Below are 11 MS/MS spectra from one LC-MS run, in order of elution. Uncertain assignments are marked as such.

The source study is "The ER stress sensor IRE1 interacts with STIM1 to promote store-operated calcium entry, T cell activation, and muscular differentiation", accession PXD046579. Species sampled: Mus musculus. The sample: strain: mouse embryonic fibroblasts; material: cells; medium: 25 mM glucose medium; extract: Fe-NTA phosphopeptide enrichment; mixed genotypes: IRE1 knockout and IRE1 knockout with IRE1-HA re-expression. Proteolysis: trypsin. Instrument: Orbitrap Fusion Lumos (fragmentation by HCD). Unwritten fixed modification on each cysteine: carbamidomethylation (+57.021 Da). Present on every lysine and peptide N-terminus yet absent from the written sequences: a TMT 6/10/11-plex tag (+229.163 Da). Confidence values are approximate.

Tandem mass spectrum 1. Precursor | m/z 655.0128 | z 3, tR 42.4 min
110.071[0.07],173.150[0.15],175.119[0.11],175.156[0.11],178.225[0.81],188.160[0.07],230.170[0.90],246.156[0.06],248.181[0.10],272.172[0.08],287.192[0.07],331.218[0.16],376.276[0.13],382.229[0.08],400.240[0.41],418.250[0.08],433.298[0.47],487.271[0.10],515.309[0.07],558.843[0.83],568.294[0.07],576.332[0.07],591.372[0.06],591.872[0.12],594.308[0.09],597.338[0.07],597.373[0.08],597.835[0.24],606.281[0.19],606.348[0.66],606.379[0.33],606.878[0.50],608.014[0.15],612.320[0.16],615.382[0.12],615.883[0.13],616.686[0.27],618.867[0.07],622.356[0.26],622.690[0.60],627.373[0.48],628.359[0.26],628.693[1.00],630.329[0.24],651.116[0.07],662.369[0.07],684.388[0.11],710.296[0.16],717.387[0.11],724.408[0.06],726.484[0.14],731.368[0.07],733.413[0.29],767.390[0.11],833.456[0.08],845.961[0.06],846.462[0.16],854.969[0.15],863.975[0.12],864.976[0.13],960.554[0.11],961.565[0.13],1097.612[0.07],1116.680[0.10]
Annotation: y1 = 376.28; y2 = 433.30; y4 = 662.37; y6 = 1116.68; y6++ = 558.84; y7++ = 627.37; y9++ = 733.41; b1 = 331.22; b4 = 710.30; y9-H2O++ = 724.41; b2-H3PO4 = 400.24; b4-H3PO4 = 612.32; precursor-H3PO4+++ = 622.36; internal-PKND = 684.39; immonium H = 110.07; intact tag = 230.17
Call: TS[+79.9663]PDHPKNDGK
Chance of being right: 99%
Modifications: phosphorylation on S2
Monoisotopic mass: 1962.0180 Da
Backbone bonds with an ion: 7 of 10

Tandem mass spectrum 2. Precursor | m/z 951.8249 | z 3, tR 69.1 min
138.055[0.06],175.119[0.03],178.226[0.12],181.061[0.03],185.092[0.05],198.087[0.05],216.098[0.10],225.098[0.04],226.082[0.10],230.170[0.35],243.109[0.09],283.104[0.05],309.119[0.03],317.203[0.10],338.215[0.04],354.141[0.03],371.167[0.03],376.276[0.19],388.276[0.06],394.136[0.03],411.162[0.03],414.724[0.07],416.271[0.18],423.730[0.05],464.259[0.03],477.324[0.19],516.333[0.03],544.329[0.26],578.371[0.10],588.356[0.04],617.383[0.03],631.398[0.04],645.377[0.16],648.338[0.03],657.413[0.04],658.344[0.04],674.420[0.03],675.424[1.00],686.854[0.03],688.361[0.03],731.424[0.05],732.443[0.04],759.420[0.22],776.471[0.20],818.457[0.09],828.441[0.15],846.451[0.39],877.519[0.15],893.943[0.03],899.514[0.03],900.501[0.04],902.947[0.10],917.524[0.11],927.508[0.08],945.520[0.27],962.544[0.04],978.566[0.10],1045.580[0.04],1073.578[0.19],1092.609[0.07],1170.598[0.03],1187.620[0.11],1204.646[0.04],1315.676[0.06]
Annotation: y1 = 376.28; y2 = 477.32; y3 = 578.37; y4 = 675.42; y4++ = 338.22; y5 = 776.47; y6 = 877.52; y7 = 978.57; y8 = 1092.61; b1 = 317.20; b2 = 416.27; b3 = 544.33; b4 = 645.38; b5 = 759.42; b6 = 846.45; b7 = 945.52; b8 = 1073.58; b9 = 1187.62; b10 = 1315.68; y4-H2O = 657.41; b6-H2O = 828.44; b7-H2O = 927.51; b9-NH3 = 1170.60; a2 = 388.28; a3 = 516.33; a4 = 617.38; a5 = 731.42; a6 = 818.46; a7 = 917.52; a8 = 1045.58; internal-TN-H2O = 198.09; internal-TN = 216.10; internal-QN = 243.11; internal-QNQ = 371.17; intact tag = 230.17
Call: SVQTNSVQNQGSSSQNTTTPTTK
Chance of being right: 99%
Modifications: only the fixed ones
Monoisotopic mass: 2852.4518 Da
Backbone bonds with an ion: 18 of 22

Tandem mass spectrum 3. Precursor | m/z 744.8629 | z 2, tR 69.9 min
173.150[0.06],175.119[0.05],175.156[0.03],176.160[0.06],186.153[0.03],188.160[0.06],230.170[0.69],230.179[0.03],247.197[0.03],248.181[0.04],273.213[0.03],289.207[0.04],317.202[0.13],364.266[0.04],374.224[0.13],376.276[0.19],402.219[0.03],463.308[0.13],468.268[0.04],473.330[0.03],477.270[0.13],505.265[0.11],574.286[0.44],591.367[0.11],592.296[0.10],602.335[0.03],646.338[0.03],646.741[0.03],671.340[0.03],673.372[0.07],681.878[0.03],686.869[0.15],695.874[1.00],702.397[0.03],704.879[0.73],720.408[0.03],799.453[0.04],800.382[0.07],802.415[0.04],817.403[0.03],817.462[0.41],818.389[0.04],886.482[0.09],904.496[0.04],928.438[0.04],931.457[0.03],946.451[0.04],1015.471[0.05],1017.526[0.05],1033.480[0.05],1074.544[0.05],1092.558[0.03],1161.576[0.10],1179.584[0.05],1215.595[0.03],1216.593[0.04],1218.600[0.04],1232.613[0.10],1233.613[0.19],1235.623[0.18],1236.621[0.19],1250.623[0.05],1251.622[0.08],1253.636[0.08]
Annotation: y1 = 376.28; y2 = 463.31; y3 = 591.37; y4 = 720.41; y5 = 817.46; b1 = 317.20; b2 = 374.22; b3 = 505.27; y4-H2O = 702.40; y5-H2O = 799.45; y6-H3PO4 = 886.48; y7-H3PO4 = 1017.53; y8-H3PO4 = 1074.54; b4-H3PO4 = 574.29; b5-H3PO4 = 671.34; b6-H3PO4 = 800.38; b7-H3PO4 = 928.44; b8-H3PO4 = 1015.47; a1 = 289.21; a3 = 477.27; precursor-H3PO4++ = 695.87; intact tag = 230.17
Call: SGMS[+79.9663]PEQSK
Chance of being right: 99%
Modifications: phosphorylation on S4
Monoisotopic mass: 1487.7097 Da
Backbone bonds with an ion: 8 of 8

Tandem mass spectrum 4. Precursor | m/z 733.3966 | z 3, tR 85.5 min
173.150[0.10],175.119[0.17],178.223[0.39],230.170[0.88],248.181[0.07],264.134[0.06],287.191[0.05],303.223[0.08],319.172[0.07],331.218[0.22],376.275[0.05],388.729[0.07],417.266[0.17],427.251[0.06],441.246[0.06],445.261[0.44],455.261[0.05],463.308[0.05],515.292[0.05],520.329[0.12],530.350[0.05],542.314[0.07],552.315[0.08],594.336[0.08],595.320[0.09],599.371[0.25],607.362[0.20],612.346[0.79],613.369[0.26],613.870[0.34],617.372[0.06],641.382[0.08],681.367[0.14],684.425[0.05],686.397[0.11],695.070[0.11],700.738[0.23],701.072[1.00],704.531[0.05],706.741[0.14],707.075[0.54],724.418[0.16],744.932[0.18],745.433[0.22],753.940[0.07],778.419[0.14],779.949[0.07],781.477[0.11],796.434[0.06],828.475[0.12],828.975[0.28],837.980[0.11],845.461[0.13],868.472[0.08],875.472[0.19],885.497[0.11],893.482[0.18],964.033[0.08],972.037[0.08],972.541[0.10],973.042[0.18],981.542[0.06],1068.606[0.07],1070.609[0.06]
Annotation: y1 = 175.12; y3 = 319.17; y5 = 515.29; y6 = 612.35; b1 = 331.22; b2 = 445.26; b3 = 542.31; b6 = 868.47; b7++ = 613.37; y6-H2O = 594.34; y6-NH3 = 595.32; y7-H3PO4 = 681.37; y8-H3PO4 = 778.42; y9-H3PO4 = 875.47; y13-H3PO4++ = 779.95; y14-H3PO4++ = 828.48; y15-H3PO4++ = 885.50; b2-H2O = 427.25; b10-H3PO4++ = 744.93; a1 = 303.22; a2 = 417.27; precursor-H3PO4+++ = 700.74; internal-PTQK = 684.43; internal-PPTQK = 781.48; intact tag = 230.17; b7++ isotope = 613.87; b10-H3PO4++ isotope = 745.43
Call: TNPPTQKPPS[+79.9663]PPVSGR
Chance of being right: 99%
Modifications: phosphorylation on S10
Monoisotopic mass: 2197.1662 Da
Backbone bonds with an ion: 9 of 15

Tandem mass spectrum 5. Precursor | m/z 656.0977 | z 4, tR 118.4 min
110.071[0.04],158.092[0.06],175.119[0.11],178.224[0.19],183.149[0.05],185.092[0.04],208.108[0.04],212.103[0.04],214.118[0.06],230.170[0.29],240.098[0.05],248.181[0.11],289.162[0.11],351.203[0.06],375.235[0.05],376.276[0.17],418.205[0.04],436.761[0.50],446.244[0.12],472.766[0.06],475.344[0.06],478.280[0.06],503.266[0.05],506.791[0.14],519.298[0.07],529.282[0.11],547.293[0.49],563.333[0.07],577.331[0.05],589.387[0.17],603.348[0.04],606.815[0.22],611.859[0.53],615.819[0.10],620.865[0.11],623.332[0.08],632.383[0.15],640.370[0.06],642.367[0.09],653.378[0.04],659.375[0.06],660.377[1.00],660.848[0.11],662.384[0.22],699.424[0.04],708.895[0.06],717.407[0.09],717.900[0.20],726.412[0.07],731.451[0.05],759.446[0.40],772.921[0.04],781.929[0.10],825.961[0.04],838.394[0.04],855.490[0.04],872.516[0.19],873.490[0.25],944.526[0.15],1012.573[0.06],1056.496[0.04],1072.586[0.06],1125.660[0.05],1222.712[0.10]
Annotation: y1 = 175.12; y2 = 289.16; y3 = 418.21; y5 = 872.52; y5++ = 436.76; y9++ = 660.85; b2 = 446.24; b3 = 547.29; b4 = 660.38; b5 = 759.45; b6 = 873.49; b7 = 944.53; b8 = 1072.59; y1-NH3 = 158.09; y6-H3PO4++ = 478.28; y7-H3PO4 = 1012.57; y7-H3PO4++ = 506.79; y8-H3PO4 = 1125.66; y8-H3PO4++ = 563.33; y9-H3PO4 = 1222.71; y9-H3PO4++ = 611.86; y10-H3PO4++ = 662.38; y11-H3PO4++ = 726.41; y13-H3PO4++ = 825.96; b3-H2O = 529.28; b4-H2O = 642.37; a3 = 519.30; a4 = 632.38; a5 = 731.45; internal-VN = 214.12; intact tag = 230.17
Call: SETLVNAQQTPLGT[+79.9663]PKENR
Chance of being right: 99%
Modifications: phosphorylation on T14
Monoisotopic mass: 2620.3627 Da
Backbone bonds with an ion: 12 of 18

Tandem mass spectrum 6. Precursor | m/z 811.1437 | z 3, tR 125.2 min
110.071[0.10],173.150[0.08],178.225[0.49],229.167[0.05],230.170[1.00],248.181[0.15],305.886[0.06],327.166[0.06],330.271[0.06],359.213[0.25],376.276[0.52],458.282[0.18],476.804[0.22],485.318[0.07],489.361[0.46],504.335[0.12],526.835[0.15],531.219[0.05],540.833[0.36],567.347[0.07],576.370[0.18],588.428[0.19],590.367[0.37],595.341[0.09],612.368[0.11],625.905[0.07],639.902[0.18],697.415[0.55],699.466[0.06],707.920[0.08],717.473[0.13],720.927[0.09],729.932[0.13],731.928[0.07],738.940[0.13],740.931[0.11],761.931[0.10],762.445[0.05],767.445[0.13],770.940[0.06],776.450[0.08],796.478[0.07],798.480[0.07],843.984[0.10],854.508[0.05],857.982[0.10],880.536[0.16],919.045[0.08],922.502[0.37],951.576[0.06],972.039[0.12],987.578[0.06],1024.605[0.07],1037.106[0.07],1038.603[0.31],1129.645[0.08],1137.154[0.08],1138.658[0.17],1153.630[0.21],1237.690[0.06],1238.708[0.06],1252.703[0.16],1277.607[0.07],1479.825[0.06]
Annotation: y1 = 376.28; y2 = 489.36; y3 = 588.43; y4 = 717.47; y5 = 880.54; y6 = 951.58; y7 = 1038.60; y8 = 1153.63; y9 = 1252.70; y11 = 1479.83; y12++ = 919.05; y13++ = 987.58; y14++ = 1037.11; b1 = 359.21; b2 = 458.28; b3 = 595.34; b4++ = 476.80; b5++ = 540.83; b6++ = 590.37; b7++ = 639.90; b8++ = 697.42; b9++ = 740.93; b10++ = 776.45; b11++ = 857.98; b12++ = 922.50; b13++ = 972.04; y4-H2O = 699.47; b9-H2O++ = 731.93; b10-H2O++ = 767.45; a3 = 567.35; immonium H = 110.07; intact tag = 230.17
Call: EVHKQVVDSAYEVIK
Chance of being right: 99%
Modifications: only the fixed ones
Monoisotopic mass: 2430.4091 Da
Backbone bonds with an ion: 14 of 14

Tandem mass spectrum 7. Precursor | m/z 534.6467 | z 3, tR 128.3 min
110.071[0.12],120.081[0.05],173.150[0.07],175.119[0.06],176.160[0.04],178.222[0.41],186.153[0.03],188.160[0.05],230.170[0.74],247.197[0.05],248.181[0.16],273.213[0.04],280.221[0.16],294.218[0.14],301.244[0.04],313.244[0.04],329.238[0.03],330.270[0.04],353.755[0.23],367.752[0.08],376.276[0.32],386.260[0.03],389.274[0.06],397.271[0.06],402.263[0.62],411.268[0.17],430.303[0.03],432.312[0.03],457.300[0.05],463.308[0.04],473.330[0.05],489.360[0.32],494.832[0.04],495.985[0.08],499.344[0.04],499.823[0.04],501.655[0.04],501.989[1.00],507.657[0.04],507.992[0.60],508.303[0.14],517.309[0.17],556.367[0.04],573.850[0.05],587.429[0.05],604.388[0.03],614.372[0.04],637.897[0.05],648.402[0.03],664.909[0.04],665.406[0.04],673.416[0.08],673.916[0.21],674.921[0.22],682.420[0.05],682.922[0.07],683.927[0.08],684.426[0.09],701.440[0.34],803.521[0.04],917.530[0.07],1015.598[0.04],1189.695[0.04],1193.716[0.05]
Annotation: y1 = 376.28; y2 = 489.36; y3 = 604.39; y4 = 701.44; b1 = 587.43; b1++ = 294.22; b2++ = 367.75; y6-H3PO4 = 917.53; b3-H3PO4 = 803.52; b3-H3PO4++ = 402.26; b5-H3PO4 = 1015.60; b5-H3PO4++ = 508.30; precursor-H3PO4+++ = 501.99; immonium F = 120.08; intact tag = 230.17
Call: KFS[+79.9663]PDLK
Chance of being right: 99%
Modifications: phosphorylation on S3
Monoisotopic mass: 1600.9198 Da
Backbone bonds with an ion: 6 of 6

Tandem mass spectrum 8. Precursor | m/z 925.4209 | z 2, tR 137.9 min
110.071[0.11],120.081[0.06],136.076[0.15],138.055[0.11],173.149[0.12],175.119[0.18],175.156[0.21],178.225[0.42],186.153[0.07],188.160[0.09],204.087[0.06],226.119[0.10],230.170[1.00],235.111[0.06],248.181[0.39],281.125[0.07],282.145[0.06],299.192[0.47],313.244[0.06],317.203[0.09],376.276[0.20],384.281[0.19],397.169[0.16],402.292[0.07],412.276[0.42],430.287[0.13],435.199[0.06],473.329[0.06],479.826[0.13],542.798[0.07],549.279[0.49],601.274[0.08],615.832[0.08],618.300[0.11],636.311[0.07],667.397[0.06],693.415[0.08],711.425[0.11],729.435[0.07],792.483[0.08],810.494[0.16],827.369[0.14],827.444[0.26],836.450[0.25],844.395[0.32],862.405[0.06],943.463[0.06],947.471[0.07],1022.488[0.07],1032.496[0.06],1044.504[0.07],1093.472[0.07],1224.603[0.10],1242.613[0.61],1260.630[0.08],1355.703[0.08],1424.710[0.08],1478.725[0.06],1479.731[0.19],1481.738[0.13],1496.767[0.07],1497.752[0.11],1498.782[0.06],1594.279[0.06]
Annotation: y1 = 175.12; y4 = 549.28; b1 = 397.17; y3-NH3 = 435.20; y5-H3PO4 = 618.30; y7-H3PO4 = 844.40; y8-H3PO4 = 943.46; y9-H3PO4 = 1044.50; y11-H3PO4 = 1242.61; y12-H3PO4 = 1355.70; b2-H3PO4 = 412.28; b5-H3PO4 = 711.43; b6-H3PO4 = 810.49; immonium Y = 136.08; intact tag = 230.17
Call: S[+79.9663]LPTTVPES[+79.9663]PNYR
Chance of being right: 99%
Modifications: phosphorylation on S1 and phosphorylation on S9
Monoisotopic mass: 1848.8263 Da
Backbone bonds with an ion: 3 of 12

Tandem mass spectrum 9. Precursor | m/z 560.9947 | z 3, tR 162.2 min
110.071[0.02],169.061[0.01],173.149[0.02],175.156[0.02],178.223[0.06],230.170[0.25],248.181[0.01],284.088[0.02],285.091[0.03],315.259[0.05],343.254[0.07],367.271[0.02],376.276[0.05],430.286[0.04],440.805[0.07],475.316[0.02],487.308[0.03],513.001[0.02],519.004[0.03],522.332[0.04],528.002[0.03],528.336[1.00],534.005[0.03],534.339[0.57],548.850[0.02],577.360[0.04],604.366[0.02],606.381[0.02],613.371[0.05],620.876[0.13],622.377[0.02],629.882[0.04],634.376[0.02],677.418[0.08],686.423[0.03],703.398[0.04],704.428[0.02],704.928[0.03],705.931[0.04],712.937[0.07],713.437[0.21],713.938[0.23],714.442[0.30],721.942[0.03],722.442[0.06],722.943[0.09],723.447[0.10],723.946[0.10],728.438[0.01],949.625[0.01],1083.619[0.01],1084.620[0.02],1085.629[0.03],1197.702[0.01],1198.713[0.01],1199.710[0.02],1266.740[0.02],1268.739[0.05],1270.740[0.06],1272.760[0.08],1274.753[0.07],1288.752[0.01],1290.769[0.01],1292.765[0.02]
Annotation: y1 = 376.28; y2++ = 367.27; y3++ = 440.81; b1 = 343.25; b2 = 430.29; b3 = 487.31; b4 = 634.38; y4-H3PO4 = 949.63; y4-H3PO4++ = 475.32; y5-H3PO4++ = 548.85; y6-H3PO4++ = 577.36; y7-H3PO4++ = 620.88; b5-H3PO4 = 703.40; b7-H3PO4++ = 604.37; a1 = 315.26; a4 = 606.38; precursor-H3PO4+++ = 528.34; intact tag = 230.17
Call: LSGFS[+79.9663]FKK
Chance of being right: 99%
Modifications: phosphorylation on S5
Monoisotopic mass: 1679.9620 Da
Backbone bonds with an ion: 7 of 7

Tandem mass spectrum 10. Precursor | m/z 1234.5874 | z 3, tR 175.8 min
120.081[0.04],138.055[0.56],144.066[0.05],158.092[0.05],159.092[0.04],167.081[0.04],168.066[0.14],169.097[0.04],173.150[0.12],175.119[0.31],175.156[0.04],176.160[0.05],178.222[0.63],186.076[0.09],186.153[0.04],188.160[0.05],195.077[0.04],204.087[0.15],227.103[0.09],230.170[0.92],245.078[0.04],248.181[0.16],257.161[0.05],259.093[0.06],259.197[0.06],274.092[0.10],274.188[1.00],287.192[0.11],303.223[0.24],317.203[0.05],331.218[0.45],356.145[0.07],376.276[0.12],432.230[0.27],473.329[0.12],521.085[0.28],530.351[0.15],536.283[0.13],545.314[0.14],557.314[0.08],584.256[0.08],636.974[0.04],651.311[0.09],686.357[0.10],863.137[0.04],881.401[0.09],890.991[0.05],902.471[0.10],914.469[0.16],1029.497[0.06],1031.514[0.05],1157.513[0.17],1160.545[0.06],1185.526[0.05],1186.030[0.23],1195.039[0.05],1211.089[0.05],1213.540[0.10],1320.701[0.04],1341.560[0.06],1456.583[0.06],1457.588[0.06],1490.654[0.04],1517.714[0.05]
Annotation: y1 = 376.28; y2 = 473.33; y3 = 530.35; b1 = 317.20; b2 = 432.23; b3 = 545.31; b6 = 902.47; b7 = 1031.51; b8 = 1160.55; b11 = 1517.71; immonium W = 159.09; intact tag = 230.17
Call: SDLIEDEELEDTGKGS[+79.9663]EDEWEQVGPK
Chance of being right: 65%
Next best: SDLIEDEELEDT[+79.9663]GKGSEDEWEQVGPK, probability 25%
These differ only in where the modification sits.

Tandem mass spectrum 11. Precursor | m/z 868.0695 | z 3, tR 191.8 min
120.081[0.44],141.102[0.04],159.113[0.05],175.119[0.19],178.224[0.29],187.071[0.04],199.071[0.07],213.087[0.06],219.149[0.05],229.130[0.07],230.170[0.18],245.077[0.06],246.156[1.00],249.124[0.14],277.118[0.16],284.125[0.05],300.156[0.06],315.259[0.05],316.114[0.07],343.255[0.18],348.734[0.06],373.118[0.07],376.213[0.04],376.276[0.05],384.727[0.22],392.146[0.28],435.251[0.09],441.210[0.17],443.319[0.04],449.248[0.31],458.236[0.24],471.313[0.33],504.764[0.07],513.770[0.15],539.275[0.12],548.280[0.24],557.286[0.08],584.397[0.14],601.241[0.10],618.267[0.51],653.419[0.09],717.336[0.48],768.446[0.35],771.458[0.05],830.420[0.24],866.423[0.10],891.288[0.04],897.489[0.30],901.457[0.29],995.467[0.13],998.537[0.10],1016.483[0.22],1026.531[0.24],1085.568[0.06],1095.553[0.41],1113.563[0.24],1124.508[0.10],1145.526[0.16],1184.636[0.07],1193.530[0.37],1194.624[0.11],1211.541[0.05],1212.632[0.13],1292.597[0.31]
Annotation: y1 = 175.12; y2 = 246.16; y4 = 458.24; y5 = 618.27; y6 = 717.34; y7 = 830.42; y8 = 901.46; y9 = 1016.48; y10 = 1145.53; y11 = 1292.60; b1 = 343.26; b2 = 471.31; b3 = 584.40; b5 = 866.42; b6 = 995.47; b7 = 1124.51; b8 = 1211.54; y2-NH3 = 229.13; y4-NH3 = 441.21; y5-NH3 = 601.24; b4-H3PO4 = 653.42; b5-H3PO4 = 768.45; b6-H3PO4 = 897.49; b7-H3PO4 = 1026.53; b8-H3PO4 = 1113.56; b8-H2O = 1193.53; b9-H3PO4 = 1212.63; a1 = 315.26; a2 = 443.32; internal-DA = 187.07; internal-PD = 213.09; internal-DE = 245.08; internal-FE-CO = 249.12; internal-FE = 277.12; internal-PDA = 284.13; internal-DAL = 300.16; internal-EDA = 316.11; internal-CPD = 373.12; internal-FED = 392.15; immonium F = 120.08; intact tag = 230.17
Call: LQLS[+79.9663]DEESVFEDALVCPDAR
Chance of being right: 99%
Modifications: phosphorylation on S4
Monoisotopic mass: 2601.1873 Da
Backbone bonds with an ion: 17 of 19